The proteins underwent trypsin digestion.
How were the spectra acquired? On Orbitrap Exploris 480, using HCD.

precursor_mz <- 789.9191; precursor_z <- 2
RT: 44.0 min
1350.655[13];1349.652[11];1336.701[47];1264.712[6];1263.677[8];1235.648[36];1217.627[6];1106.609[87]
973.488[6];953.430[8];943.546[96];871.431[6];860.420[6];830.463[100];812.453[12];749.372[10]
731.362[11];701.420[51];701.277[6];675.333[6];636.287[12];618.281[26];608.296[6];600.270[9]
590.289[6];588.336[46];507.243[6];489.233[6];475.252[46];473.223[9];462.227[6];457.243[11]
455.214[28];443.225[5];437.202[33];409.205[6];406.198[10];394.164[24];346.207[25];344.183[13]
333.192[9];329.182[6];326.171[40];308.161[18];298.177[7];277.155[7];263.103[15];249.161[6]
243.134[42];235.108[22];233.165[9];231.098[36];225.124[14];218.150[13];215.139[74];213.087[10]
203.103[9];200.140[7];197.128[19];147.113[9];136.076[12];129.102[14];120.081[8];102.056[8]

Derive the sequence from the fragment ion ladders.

The precursor m/z of 789.9191 at charge 2+ translates to a neutral mass of 1577.824 Da.

y ions read from the C-terminal end; the starting point is water plus a proton (19.018):
y1 147.113: +128.095 = K
y2 218.150: +71.037 = A
y3 346.207: +128.057 = Q
y4 475.252: +129.045 = E
y5 588.336: +113.084 = L/I
y6 701.420: +113.084 = L/I
y7 830.463: +129.043 = E
y8 943.546: +113.083 = L/I
y9 1106.609: +163.063 = Y
y10 1235.648: +129.039 = E
y11 1336.701: +101.053 = T
The gap from the last y ion to the whole peptide (MH+) is 242.13, which corresponds to possibly E + L/I, or K + N

Stepping through the b ions from the N-terminus, beginning from a proton (1.007):
b2 243.134: +242.127 = possibly E + L/I, or K + N
b3 344.183: +101.049 = T
b4 473.223: +129.040 = E
b5 636.287: +163.064 = Y
b6 749.372: +113.085 = L/I

These singly charged ions give only part of the sequence: <gap 242.127>TEYLELLEQAK. Each L may be isoleucine.

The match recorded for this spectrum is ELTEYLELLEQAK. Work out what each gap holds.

EL weighs 242.127, for the gap of 242.127.
The whole peptide comes to 1577.819 Da, against 1577.824 measured.

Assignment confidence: 99%
What each peak is: 147.113 [y1]; 218.150 [y2]; 346.207 [y3]; 475.252 [y4]; 588.336 [y5]; 701.420 [y6]; 830.463 [y7]; 943.546 [y8]; 1106.609 [y9]; 1235.648 [y10]; 1336.701 [y11]; 243.134 [b2]; 344.183 [b3]; 473.223 [b4]; 636.287 [b5]; 749.372 [b6]; 129.102 [y1-H2O]; 200.140 [y2-H2O]; 329.182 [y3-NH3]; 457.243 [y4-H2O]; 812.453 [y7-H2O]; 225.124 [b2-H2O]; 326.171 [b3-H2O]; 455.214 [b4-H2O]; 618.281 [b5-H2O]; 731.362 [b6-H2O]; 973.488 [b8-H2O]; 102.056 [a1]; 215.139 [a2]; 608.296 [a5]; 203.103 [TE-CO internal]; 213.087 [TE-H2O internal]; 231.098 [TE internal]; 249.161 [YL-CO internal]; 277.155 [YL internal]; 394.164 [TEY internal]; 406.198 [EYL internal]; 507.243 [LTEY internal]; 136.076 [immonium Y]